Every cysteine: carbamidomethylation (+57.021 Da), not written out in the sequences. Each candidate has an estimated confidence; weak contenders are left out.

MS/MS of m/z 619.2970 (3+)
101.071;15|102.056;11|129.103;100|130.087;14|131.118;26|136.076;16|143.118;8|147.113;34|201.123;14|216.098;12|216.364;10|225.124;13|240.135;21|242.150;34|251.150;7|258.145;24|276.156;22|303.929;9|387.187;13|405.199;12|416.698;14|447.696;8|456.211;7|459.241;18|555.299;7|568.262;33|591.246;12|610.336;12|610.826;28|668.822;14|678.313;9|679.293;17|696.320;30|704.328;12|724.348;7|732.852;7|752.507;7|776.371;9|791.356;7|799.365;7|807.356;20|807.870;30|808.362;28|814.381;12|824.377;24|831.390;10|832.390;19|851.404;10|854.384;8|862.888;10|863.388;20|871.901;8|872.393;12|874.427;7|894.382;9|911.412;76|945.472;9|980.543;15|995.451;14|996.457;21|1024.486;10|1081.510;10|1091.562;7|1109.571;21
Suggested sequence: LQKEM[Oxidation]EGLSQQYEEK
Probability correct: 0.99
Other possibilities: -
Chemical formula: C78H126N20O30S
Mass error: +1.2 ppm
Bond coverage: 11 of 14
From protein: Myosin-11 (Myh11, O08638)
Position in protein: 1397-1411
Organism: Mus musculus
Precursor neutral mass: 1854.869 Da
Order not shown by the fragments: K3-E6
Assigned peaks: Imm-Q at 101.071, Imm-E at 102.056, y1-H2O at 129.103, y1-NH3 at 130.087, Imm-Y at 136.076, y1 at 147.113, int. LS at 201.123, int. SQ at 216.098, b2-NH3 at 225.124, b2 at 242.150, y2-H2O at 258.145, y2 at 276.156, y3-H2O at 387.187, y3 at 405.199, b7 2+ at 416.698, y7-NH3 2+ at 447.696, y7 2+ at 456.211, y4 at 568.262, y5-H2O at 678.313, y5 at 696.320, y6-NH3 at 807.356, y13 2+ at 807.870, b7-H2O at 814.381, y6 at 824.377, b7 at 832.390, y14-H2O 2+ at 862.888, y14-NH3 2+ at 863.388, y14 2+ at 871.901, y7-NH3 at 894.382, y7 at 911.412, b8 at 945.472, y8 at 1024.486, y9 at 1081.510

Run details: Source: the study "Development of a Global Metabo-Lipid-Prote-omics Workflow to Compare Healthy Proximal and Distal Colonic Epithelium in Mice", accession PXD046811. Species: Mus musculus. Experimental condition: genotype: wild type; health: healthy. Enzymatic digestion was performed using trypsin. How were the spectra acquired? On Q Exactive HF-X, using HCD.